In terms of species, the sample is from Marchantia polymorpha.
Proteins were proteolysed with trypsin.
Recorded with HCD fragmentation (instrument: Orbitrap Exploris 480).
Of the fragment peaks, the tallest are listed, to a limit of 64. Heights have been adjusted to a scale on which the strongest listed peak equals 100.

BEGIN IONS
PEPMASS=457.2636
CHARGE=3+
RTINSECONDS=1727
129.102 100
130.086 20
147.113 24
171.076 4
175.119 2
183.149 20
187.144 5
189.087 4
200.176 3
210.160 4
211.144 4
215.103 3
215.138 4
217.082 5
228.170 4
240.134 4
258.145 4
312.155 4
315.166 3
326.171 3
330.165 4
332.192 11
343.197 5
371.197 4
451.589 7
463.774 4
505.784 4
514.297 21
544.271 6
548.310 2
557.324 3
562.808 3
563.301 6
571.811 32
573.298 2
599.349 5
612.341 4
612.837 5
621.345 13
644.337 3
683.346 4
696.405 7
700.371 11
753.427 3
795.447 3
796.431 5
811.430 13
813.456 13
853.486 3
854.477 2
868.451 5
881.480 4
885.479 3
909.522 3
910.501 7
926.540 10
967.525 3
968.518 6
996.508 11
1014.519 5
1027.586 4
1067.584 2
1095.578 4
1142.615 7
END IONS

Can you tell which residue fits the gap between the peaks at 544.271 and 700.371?
A difference of 156.100 is observed; it matches arginine (R), residue mass 156.101.

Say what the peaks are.
129.102 (y1-H2O), 571.811 (y10(2+)), 147.113 (y1), 514.297 (y9(2+)), 130.086 (y1-NH3), 621.345 (y11(2+)), 813.456 (y7), 332.192 (y3), 700.371 (y6), 926.540 (y8), 1142.615 (y10), 451.589 (parent-NH3(3+)), 544.271 (y5), 563.301 (y10-NH3(2+)), 796.431 (y7-NH3), 217.082 (N(+0.98)T internal), 612.837 (y11-NH3(2+)), 343.197 (b3), 187.144 (TL-CO internal), 683.346 (y6-NH3), 312.155 (N(+0.98)TL-H2O internal), 228.170 (b2), 211.144 (b2-NH3), 215.138 (TL internal), 330.165 (N(+0.98)TL internal), 210.160 (b2-H2O), 612.341 (b11(2+)), 1027.586 (y9), 505.784 (y9-NH3(2+)), 463.774 (y8(2+)), 258.145 (y2-NH3), 189.087 (N(+0.98)T-CO internal), 200.176 (a2), 315.166 (y3-NH3), 215.103 (VN(+0.98) internal), 562.808 (y10-H2O(2+)), 326.171 (b3-NH3), 557.324 (b5), 795.447 (y7-H2O), 548.310 (b10(2+))

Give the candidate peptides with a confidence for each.
KVN(+0.98)TLIRPDGQK 0.99

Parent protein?
Large ribosomal subunit protein uL23 N-terminal domain-containing protein (AXG93_773s1900, A0A176WA95), residues 125 to 136.